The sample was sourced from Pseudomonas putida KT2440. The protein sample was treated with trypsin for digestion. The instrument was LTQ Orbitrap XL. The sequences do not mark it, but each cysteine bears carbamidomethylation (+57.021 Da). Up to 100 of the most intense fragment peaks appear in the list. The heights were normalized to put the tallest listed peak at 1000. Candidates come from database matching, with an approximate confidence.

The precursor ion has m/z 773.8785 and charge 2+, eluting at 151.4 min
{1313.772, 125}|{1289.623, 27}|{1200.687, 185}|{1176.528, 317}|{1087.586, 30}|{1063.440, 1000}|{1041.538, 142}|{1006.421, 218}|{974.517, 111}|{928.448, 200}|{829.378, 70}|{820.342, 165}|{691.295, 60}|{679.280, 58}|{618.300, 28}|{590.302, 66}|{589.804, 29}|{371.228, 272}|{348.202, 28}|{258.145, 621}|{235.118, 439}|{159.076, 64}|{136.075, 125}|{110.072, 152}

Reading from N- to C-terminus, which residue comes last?
Arginine, symbol R.

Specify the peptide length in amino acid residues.
It contains 14 residues.

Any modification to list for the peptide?
Nope.

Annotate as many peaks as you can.
159.08 -> b2, 258.15 -> b3, 371.23 -> b4, 691.30 -> y6, 820.34 -> y7, 1006.42 -> y8, 1063.44 -> y9, 1176.53 -> y10

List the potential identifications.
SAVLLGWENDDTAR (confident, 99%)

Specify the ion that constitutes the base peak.
mz=1063.440; ion=y9; description=the last 9 residues (GWENDDTAR), charge 1+

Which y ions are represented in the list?
y6, y7, y8, y9 and y10.

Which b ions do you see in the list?
b2, b3 and b4.